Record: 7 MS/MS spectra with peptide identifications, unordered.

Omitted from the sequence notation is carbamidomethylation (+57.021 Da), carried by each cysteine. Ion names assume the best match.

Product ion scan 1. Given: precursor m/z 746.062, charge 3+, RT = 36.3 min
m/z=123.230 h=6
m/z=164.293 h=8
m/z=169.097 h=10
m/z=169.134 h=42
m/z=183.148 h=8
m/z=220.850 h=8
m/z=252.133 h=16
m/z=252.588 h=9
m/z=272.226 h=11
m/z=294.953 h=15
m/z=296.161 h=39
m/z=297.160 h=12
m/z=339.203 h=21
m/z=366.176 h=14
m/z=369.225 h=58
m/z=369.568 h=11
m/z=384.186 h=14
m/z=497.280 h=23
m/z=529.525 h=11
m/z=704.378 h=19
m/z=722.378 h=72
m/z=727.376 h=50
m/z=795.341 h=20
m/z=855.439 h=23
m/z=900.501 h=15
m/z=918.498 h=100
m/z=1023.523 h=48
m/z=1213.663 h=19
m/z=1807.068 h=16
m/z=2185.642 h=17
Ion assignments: 369.23 -> y3 +PPR | 497.28 -> y4 +Q | 727.38 -> y6 +TE | 855.44 -> y7 +Q | 1023.52 -> y9 +PA | 384.19 -> b5 | 722.38 -> b8 +PLQ | 918.50 -> b10 +PV | 1213.66 -> b13 +PPT | 366.18 -> b5-H2O | 704.38 -> b8-H2O | 900.50 -> b10-H2O | 169.10 -> int. PA | 296.16 -> int. PPT | 339.20 -> int. PLQ
Best hit: TGGPAPLQPVPPTPAQTEQPPR (good)
Share of listed intensity explained: 71%
Backbone bonds with an ion: 8 of 21
Protein match: DNA-binding protein SMUBP-2 (IGHMBP2, P38935)
Location: 799-820
Measured neutral mass: 2235.164 Da
Residues the ladder does not order: T1-A5, P6-Q8, P9-V10, P11-T13, P14-A15, T17-E18, P20-R22

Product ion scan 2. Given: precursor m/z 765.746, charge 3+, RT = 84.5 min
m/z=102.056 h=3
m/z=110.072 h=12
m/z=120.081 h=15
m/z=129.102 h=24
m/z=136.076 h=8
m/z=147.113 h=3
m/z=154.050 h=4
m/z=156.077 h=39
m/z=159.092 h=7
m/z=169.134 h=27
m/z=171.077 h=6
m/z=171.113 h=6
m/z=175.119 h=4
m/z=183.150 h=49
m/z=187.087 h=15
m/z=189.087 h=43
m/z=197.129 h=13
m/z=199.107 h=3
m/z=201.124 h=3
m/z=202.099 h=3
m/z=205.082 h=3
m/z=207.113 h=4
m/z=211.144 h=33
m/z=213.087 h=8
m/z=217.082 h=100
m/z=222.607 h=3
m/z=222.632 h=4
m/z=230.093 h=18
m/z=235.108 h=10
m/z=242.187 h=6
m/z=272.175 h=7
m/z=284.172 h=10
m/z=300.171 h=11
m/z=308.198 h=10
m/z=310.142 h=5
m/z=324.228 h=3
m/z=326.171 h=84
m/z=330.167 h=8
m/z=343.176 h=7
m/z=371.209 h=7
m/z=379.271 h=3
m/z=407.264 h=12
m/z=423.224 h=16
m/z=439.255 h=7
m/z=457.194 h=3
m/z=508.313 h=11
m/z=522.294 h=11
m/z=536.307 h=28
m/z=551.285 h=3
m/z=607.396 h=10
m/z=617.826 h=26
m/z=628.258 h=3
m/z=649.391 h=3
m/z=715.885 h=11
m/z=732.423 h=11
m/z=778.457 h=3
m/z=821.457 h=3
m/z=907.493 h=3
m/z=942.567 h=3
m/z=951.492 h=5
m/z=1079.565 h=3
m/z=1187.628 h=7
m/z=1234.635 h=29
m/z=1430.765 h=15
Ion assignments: 156.08 -> y1 +H | 284.17 -> y2 +K | 607.40 -> y5 +PLL | 778.46 -> y7 +GN | 907.49 -> y8 +E | 1234.64 -> y11 +PTE | 617.83 -> y11++ | 1430.77 -> y13 +PV | 715.89 -> y13++ | 217.08 -> b2 +SE | 330.17 -> b3 +L | 522.29 -> b5-H2O | 189.09 -> a2 | 308.20 -> int. PLP | 324.23 -> int. LPL | 326.17 -> int. PLD | 407.26 -> int. PLPV | 423.22 -> int. PLDP | 439.26 -> int. LPLD | 457.19 -> int. PTEE | 536.31 -> int. PLDPL | 628.26 -> int. PTEEGN | 102.06 -> imm(E) | 110.07 -> imm(H)
Best hit: SELPLDPLPVPTEEGNPLLKH (good)
Share of listed intensity explained: 57%
Backbone bonds with an ion: 9 of 20
Protein match: Neutral amino acid transporter B(0) (SLC1A5, Q15758)
Location: 503-523
Measured neutral mass: 2294.216 Da
Residues the ladder does not order: S1-E2, P4-L8, P9-V10, P11-E13, G15-N16, P17-L19

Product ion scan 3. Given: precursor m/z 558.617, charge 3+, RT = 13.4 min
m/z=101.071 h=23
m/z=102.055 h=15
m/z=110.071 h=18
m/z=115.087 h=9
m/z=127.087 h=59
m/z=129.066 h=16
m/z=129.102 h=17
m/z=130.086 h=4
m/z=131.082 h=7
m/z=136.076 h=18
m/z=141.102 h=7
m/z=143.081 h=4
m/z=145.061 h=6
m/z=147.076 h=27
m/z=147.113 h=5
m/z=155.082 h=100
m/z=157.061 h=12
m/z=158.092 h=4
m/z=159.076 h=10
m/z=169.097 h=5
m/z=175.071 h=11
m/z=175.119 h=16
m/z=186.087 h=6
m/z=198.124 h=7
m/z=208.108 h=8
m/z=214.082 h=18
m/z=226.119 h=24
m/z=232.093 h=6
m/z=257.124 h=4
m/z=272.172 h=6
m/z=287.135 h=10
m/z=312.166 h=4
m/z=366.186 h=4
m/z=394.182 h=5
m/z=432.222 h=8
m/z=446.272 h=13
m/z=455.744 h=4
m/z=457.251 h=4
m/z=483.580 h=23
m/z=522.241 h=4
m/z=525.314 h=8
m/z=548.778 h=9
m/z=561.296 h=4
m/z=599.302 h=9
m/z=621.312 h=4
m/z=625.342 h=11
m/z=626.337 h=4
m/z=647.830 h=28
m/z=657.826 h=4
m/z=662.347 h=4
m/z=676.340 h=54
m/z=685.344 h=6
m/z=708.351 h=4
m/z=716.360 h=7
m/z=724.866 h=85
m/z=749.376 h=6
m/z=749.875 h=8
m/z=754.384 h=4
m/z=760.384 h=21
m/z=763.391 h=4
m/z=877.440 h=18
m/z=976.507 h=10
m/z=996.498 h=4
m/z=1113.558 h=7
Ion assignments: 175.12 -> y1 +R | 457.25 -> y5 | 625.34 -> y7 +PA | 754.38 -> y8 +E | 455.74 -> y9++ +R | 548.78 -> y11++ +GE | 599.30 -> y12++ +T | 647.83 -> y13++ +P | 676.34 -> y14++ +G | 724.87 -> y15++ +P | 483.58 -> y15+++ | 760.38 -> y16++ +A | 155.08 -> b2 +GP | 226.12 -> b3 +A | 158.09 -> y1-NH3 | 312.17 -> y3-NH3 | 208.11 -> b3-H2O | 127.09 -> a2 | 198.12 -> a3 | 101.07 -> int. AG-CO | 115.09 -> int. AA-CO | 129.07 -> int. AG | 131.08 -> int. TG-CO | 141.10 -> int. PA-CO | 143.08 -> int. AA | 159.08 -> int. TG | 169.10 -> int. PA | 102.06 -> imm(E)
Best hit: GPAPGPTGEREPAAGPGR (firm)
Share of listed intensity explained: 65%
Backbone bonds with an ion: 11 of 17
Protein match: Microtubule-associated protein 6 (MAP6, Q96JE9)
Location: 84-101
Measured neutral mass: 1672.829 Da
Residues the ladder does not order: G1-P2, G8-E9, P12-A13, A14-G17

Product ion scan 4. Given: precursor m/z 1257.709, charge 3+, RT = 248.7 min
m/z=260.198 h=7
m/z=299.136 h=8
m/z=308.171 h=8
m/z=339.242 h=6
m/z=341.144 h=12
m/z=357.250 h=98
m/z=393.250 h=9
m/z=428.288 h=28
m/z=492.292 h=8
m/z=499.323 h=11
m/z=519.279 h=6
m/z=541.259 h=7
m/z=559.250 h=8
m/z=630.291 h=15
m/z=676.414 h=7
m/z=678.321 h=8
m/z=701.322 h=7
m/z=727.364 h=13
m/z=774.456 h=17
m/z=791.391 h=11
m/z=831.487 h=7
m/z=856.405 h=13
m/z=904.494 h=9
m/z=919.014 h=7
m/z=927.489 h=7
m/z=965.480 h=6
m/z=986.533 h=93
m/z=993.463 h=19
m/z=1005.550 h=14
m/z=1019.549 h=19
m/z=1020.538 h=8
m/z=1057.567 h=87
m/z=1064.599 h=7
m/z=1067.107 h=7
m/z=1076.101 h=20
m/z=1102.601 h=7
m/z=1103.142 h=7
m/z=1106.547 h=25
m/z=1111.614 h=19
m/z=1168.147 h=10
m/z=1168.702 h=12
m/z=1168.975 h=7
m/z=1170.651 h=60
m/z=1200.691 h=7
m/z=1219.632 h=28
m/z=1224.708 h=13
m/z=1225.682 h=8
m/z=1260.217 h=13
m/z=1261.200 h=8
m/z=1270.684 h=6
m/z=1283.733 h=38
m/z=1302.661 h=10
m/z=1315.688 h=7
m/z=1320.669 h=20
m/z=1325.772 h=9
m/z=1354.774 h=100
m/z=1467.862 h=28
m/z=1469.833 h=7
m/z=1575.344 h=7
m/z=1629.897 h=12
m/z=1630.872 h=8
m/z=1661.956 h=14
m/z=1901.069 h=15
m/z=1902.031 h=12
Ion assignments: 260.20 -> y2 +LK | 357.25 -> y3 +P | 428.29 -> y4 +A | 499.32 -> y5 +A | 774.46 -> y7 +QF | 986.53 -> y9 +PD | 1057.57 -> y10 +A | 1170.65 -> y11 +L | 1283.73 -> y12 +L | 1354.77 -> y13 +A | 1467.86 -> y14 +I | 1661.96 -> y16 +GH | 831.49 -> y16++ | 339.24 -> y3-H2O | 299.14 -> int. PSN | 308.17 -> int. IGH | 341.14 -> int. PDQ | 541.26 -> int. PSNLE | 559.25 -> int. PDQFA | 630.29 -> int. PDQFAA | 678.32 -> int. PSNLEH
Best hit: HKSLDPSNLEHLITPLVTIGHIALLAPDQFAAPLK picked at isotope +1 (good)
Share of listed intensity explained: 58%
Backbone bonds with an ion: 12 of 34
Protein match: Sister chromatid cohesion protein PDS5 homolog B (PDS5B, Q9NTI5)
Location: 752-786
Measured neutral mass: 3770.105 Da (M+1 peak)
Residues the ladder does not order: H1-I19, G20-H21, P27-D28, Q29-F30, L34-K35

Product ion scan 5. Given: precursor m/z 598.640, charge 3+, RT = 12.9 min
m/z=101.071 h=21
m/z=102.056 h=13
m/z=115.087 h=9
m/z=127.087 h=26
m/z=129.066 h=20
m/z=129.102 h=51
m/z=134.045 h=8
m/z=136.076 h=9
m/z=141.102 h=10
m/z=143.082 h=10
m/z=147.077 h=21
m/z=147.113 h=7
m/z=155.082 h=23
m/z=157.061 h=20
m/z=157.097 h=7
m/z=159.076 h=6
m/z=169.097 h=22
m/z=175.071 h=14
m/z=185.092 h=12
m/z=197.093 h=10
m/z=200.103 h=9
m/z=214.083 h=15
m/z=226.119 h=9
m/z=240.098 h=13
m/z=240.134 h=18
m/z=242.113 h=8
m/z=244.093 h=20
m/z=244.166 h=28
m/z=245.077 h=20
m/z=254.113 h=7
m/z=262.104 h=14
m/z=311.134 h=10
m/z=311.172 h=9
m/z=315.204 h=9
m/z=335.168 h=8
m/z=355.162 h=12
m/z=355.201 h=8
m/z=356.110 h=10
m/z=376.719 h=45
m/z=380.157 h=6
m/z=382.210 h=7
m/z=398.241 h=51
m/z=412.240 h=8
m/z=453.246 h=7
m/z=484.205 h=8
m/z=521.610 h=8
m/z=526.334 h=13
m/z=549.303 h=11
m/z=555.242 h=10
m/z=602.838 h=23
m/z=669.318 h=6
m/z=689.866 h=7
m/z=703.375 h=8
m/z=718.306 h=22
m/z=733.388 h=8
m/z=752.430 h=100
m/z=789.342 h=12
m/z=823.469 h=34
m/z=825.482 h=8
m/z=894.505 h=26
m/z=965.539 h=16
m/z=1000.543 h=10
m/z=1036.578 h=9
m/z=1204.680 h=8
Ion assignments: 147.11 -> y1 +K | 244.17 -> y2 +P | 398.24 -> y4 +PG | 526.33 -> y5 +K | 752.43 -> y7 +PE | 376.72 -> y7++ | 823.47 -> y8 +A | 412.24 -> y8++ | 894.51 -> y9 +A | 965.54 -> y10 +A | 1036.58 -> y11 +A | 1204.68 -> y13 +PA | 602.84 -> y13++ | 689.87 -> y15++ +SS | 733.39 -> y16++ +S | 521.61 -> y17+++ +P | 175.07 -> b2 +SS | 129.10 -> y1-H2O | 157.06 -> b2-H2O | 214.08 -> b3-H2O | 311.13 -> b4-H2O | 147.08 -> a2 | 115.09 -> int. AA-CO | 127.09 -> int. GP-CO | 141.10 -> int. PA-CO | 143.08 -> int. AA | 155.08 -> int. GP | 157.10 -> int. PS-CO | 169.10 -> int. PA | 185.09 -> int. PS | 240.13 -> int. PAA | 242.11 -> int. SGP | 244.09 -> int. SSS-H2O | 262.10 -> int. SSS | 311.17 -> int. PAAA | 355.20 -> int. PEK | 382.21 -> int. PAAAA | 453.25 -> int. PAAAAA | 102.06 -> imm(E)
Best hit: SSGPSSSPAAAAAPEKPGPK (firm)
Share of listed intensity explained: 73%
Backbone bonds with an ion: 14 of 19
Protein match: CAP-Gly domain-containing linker protein 2 (CLIP2, Q9UDT6)
Location: 48-67
Measured neutral mass: 1792.898 Da
Residues the ladder does not order: P8-A9, P14-E15, P17-G18

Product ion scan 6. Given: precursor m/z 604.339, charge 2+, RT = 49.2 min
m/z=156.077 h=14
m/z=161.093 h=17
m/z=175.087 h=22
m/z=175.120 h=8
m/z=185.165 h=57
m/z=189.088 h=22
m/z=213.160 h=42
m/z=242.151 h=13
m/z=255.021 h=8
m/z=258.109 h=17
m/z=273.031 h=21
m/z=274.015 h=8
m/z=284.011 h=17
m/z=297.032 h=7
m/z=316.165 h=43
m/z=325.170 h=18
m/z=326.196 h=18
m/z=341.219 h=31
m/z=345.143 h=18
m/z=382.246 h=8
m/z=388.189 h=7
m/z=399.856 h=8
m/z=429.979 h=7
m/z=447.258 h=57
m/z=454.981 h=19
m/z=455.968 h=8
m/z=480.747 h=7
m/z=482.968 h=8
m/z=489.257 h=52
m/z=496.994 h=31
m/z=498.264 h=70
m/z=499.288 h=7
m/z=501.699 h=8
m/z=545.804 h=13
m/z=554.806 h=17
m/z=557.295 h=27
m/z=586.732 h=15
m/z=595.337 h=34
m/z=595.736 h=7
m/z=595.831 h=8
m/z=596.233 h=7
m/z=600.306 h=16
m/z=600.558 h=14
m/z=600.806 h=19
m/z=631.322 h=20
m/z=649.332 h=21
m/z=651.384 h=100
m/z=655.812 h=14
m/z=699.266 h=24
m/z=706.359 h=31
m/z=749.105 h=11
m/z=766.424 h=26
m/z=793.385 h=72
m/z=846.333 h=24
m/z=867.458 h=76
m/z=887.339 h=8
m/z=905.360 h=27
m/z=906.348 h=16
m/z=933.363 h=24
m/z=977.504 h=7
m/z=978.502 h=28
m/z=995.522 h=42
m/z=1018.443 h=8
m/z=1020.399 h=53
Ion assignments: 156.08 -> y1 +H | 382.25 -> y3 +LL | 651.38 -> y6 +PAT | 326.20 -> y6++ | 867.46 -> y8 +TD | 995.52 -> y9 +Q | 498.26 -> y9++ | 554.81 -> y10++ +L | 213.16 -> b2 +VL | 341.22 -> b3 +Q | 557.30 -> b5 +TD | 977.50 -> y9-H2O | 489.26 -> y9-H2O++ | 545.80 -> y10-H2O++ | 185.17 -> a2 | 595.34 -> parent-H2O++ | 595.83 -> parent-NH3++ | 242.15 -> int. LQ | 345.14 -> int. QTD
Best hit: VLQTDPATLLH (firm)
Share of listed intensity explained: 43%
Backbone bonds with an ion: 6 of 10
Protein match: COMM domain-containing protein 2 (COMMD2, Q86X83)
Location: 164-174
Measured neutral mass: 1206.663 Da
Residues the ladder does not order: T4-D5, P6-T8

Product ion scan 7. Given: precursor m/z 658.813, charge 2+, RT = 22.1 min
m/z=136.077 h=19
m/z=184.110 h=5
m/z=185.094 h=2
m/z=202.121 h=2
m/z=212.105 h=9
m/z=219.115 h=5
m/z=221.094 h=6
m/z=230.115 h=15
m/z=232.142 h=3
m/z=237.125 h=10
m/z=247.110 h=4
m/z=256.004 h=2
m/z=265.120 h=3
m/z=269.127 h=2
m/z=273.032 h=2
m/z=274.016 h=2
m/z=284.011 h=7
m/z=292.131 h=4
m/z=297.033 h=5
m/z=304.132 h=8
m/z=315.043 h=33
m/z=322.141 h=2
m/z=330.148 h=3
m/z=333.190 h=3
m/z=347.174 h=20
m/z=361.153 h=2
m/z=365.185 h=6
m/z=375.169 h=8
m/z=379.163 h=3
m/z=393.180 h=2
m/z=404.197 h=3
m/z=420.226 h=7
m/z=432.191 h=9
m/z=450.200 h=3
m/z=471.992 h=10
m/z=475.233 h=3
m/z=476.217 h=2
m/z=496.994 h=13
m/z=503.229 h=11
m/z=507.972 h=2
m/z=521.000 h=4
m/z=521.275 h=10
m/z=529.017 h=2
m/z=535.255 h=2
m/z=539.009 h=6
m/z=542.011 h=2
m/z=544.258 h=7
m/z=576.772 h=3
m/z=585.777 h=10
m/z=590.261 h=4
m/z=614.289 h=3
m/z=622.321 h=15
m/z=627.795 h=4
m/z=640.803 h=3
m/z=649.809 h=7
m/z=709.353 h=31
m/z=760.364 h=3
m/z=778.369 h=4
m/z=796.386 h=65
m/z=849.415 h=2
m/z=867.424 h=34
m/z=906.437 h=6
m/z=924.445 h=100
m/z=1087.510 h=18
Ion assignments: 232.14 -> y2 +GR | 333.19 -> y3 +T | 420.23 -> y4 +S | 521.28 -> y5 +T | 622.32 -> y6 +T | 709.35 -> y7 +S | 796.39 -> y8 +S | 867.42 -> y9 +A | 924.45 -> y10 +G | 1087.51 -> y11 +Y | 544.26 -> y11++ | 230.12 -> b3 +AGT | 393.18 -> b4 +Y | 450.20 -> b5 +G | 778.37 -> y8-H2O | 849.42 -> y9-H2O | 906.44 -> y10-H2O | 535.26 -> y11-H2O++ | 585.78 -> y12-H2O++ | 614.29 -> y13-H2O++ | 212.11 -> b3-H2O | 375.17 -> b4-H2O | 432.19 -> b5-H2O | 503.23 -> b6-H2O | 590.26 -> b7-H2O | 202.12 -> a3 | 365.19 -> a4 | 649.81 -> parent-H2O++ | 221.09 -> int. YG | 237.13 -> int. TY-CO | 247.11 -> int. TY-H2O | 265.12 -> int. TY | 292.13 -> int. YGA | 304.13 -> int. GTY-H2O | 322.14 -> int. GTY | 379.16 -> int. GTYG | 136.08 -> imm(Y)
Best hit: AGTYGASSTTSTGR (firm)
Share of listed intensity explained: 75%
Backbone bonds with an ion: 10 of 13
Protein match: Probable ATP-dependent RNA helicase DDX17 (DDX17, Q92841)
Location: 657-670
Measured neutral mass: 1315.611 Da
Residues the ladder does not order: A1-T3, G13-R14

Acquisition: The sample originates from Homo sapiens. How were the ions fragmented? By HCD.